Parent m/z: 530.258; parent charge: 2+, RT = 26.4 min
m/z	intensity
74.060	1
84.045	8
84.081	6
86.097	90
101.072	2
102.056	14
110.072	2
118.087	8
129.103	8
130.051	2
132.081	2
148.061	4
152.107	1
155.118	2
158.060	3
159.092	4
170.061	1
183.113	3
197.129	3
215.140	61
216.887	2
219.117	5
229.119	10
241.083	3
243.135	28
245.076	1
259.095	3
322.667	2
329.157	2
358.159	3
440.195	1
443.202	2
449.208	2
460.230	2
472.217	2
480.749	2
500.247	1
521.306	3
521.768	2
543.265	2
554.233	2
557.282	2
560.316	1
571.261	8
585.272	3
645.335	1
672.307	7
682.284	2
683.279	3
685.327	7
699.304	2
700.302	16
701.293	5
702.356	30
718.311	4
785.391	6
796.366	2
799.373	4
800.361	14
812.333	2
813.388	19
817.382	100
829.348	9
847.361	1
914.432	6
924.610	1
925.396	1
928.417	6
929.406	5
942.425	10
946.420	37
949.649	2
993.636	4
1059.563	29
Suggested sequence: LEDGRNQEV
Certainty: secure, 99%
Chemical formula: C42H70N14O18
Bonds covered: 7 of 8
Protein match: Pseudouridylate synthase PUS7L (PUS7L, Q9H0K6)
Organism: Homo sapiens
Neutral mass: 1058.501 Da
Order not fixed by the main ion series: R5-N6
Annotated peaks:
* 84.045 = Imm-E-H2O
* 86.097 = Imm-L/I
* 101.072 = Imm-Q
* 102.056 = Imm-E
* 118.087 = y1
* 215.140 = a2
* 229.119 = y2-H2O
* 243.135 = b2
* 245.076 = ED internal
* 329.157 = DGR internal
* 358.159 = b3
* 443.202 = DGRN internal
* 645.335 = y5
* 685.327 = b6
* 702.356 = y6
* 785.391 = a7
* 796.366 = b7-NH3
* 799.373 = y7-H2O
* 800.361 = y7-NH3
* 813.388 = b7
* 817.382 = y7
* 914.432 = a8
* 925.396 = b8-NH3
* 928.417 = y8-H2O
* 929.406 = y8-NH3
* 942.425 = b8
* 946.420 = y8

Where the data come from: The sample originates from Homo sapiens. Experimental condition: extract: MHC class I immunoprecipitated peptides. No digest: the peptides were measured without adding a protease. Instrument | orbitrap.